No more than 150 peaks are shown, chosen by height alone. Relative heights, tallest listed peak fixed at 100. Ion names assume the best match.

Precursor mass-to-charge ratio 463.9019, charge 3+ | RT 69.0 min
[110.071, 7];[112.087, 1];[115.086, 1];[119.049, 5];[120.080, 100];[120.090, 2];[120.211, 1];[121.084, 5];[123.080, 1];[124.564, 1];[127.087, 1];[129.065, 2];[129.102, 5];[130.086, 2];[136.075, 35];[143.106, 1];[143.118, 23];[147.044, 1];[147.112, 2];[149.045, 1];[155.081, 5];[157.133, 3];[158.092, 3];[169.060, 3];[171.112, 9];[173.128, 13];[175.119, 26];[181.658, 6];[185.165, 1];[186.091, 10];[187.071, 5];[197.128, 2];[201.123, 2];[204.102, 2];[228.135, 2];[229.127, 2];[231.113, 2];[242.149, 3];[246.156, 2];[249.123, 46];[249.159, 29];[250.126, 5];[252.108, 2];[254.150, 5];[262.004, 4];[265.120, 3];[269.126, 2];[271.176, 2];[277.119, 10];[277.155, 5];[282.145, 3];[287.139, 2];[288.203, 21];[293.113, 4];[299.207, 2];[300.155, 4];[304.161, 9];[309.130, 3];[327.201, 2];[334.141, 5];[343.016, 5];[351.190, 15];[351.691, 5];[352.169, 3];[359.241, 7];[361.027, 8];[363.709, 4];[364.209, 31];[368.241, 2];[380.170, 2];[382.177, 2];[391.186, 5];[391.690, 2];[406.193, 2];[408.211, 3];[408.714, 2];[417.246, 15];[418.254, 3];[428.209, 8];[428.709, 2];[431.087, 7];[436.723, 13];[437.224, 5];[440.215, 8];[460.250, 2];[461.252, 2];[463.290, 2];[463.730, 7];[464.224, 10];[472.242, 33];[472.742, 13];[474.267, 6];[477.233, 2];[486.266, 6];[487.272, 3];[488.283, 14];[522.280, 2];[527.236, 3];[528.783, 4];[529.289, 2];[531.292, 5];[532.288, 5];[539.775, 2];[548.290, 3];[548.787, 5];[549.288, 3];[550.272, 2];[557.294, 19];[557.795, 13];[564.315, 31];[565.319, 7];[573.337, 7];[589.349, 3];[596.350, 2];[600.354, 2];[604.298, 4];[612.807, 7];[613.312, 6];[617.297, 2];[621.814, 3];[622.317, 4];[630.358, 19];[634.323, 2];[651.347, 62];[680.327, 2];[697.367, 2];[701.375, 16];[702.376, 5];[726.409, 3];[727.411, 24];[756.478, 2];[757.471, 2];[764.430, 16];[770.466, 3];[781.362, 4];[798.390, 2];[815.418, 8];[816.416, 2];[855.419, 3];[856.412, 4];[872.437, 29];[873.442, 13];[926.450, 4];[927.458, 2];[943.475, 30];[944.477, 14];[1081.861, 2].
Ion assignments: y1 +R = 175.12, y2 +E = 304.16, y3 +I = 417.25, y4 +F = 564.32, y5 +H = 701.38, y5^2 = 351.19, y6 +N = 815.42, y6^2 = 408.21, y7 +G = 872.44, y7^2 = 436.72, y8 +A = 943.48, y8^2 = 472.24, y9^2 +L = 528.78, y10^2 +G = 557.29, y11^2 +E = 621.81, b2 +FE = 277.12, b3 +G = 334.14, y1-17 = 158.09, y2-17 = 287.14, y6-17 = 798.39, y7-17 = 855.42, y7-17^2 = 428.21, y8-17 = 926.45, y10-18^2 = 548.29, y11-18^2 = 612.81, a2 = 249.12, internal AG = 129.07, internal GL-28 = 143.12, internal EG-18 = 169.06, internal GL = 171.11, internal EG = 187.07, internal GLA = 242.15, internal NH = 252.11, internal EGL-18 = 282.15, internal EGL = 300.16, internal GNH = 309.13, internal AGNH = 380.17, H immonium = 110.07, R-17 immonium = 112.09, F immonium = 120.08, F immonium+i = 121.08, a2+i = 250.13, y5^2+i = 351.69, y6^2+i = 408.71, y7-17^2+i = 428.71, y7^2+i = 437.22, y8^2+i = 472.74, y9^2+i = 529.29, y10^2+i = 557.80, y4+i = 565.32, y11-18^2+i = 613.31, y11^2+i = 622.32, y5+i = 702.38, y6+i = 816.42, y7+i = 873.44, y8-17+i = 927.46, y8+i = 944.48
Best hit: FEGLAGNHFIER
Probability correct: 0.99
Modifications: none
Formula: C63H92N18O18
Monoisotopic mass: 1388.6837 Da
Error: +0.1 ppm
Protein match: 1-acylglycerol-3-phosphate O-acyltransferase (Rv2182c, O53516)
Species: Mycobacterium tuberculosis
Measured neutral mass: 1388.684 Da
Further peaks fit a co-eluting peptide: YLYEIAR/2 at m/z 464.25, with y2 = 246.16, b2 = 277.16, y3 = 359.24, y4 = 488.28, y5 = 651.35, y6 = 764.43

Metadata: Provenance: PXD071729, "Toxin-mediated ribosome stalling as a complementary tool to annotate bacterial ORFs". Sample from Mycobacterium tuberculosis H37Rv. Protease: trypsin. Acquisition was done on Orbitrap Eclipse.